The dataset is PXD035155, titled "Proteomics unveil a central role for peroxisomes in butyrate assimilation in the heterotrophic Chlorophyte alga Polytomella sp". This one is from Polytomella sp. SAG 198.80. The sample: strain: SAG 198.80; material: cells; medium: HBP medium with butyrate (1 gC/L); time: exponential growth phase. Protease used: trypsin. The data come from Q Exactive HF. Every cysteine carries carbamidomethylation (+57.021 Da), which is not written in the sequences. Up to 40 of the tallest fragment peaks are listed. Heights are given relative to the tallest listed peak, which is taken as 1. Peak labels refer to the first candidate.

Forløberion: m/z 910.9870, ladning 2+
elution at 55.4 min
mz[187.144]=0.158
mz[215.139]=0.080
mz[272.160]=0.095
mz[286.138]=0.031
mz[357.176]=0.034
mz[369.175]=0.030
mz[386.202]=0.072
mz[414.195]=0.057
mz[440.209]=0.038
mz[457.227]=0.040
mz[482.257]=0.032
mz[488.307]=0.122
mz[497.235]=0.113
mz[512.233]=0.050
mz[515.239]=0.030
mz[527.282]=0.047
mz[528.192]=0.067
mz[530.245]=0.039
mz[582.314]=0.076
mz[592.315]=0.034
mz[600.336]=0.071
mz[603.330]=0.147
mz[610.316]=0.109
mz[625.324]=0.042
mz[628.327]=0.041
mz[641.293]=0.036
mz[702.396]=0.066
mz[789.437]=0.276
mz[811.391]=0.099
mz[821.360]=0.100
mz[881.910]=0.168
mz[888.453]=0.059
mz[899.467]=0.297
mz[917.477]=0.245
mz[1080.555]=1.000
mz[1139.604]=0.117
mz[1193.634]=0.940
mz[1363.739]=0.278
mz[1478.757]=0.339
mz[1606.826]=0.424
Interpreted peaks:
ion	m/z
y4	488.307
y5	603.330
y6	702.396
y7	789.437
y8	917.477
y9	1080.555
y10	1193.634
y12	1363.739
y13	1478.757
y15	1606.826
b2	215.139
b3	272.160
b6	515.239
b7	628.327
y8-H2O	899.467
b5-H2O	440.209
b6-H2O	497.235
b7-H2O	610.316
a2	187.144
a7	600.336
DGL internal	286.138
LGAD internal	357.176
DDLI internal	457.227
Putative IDs: {"TLGADGLLYQSVDDLIK": 0.99}
PTMs: none | Backbone bonds with an ion: 12 of 16 | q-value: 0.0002 | Order not fixed by the main ion series: T1-L2, D14-K17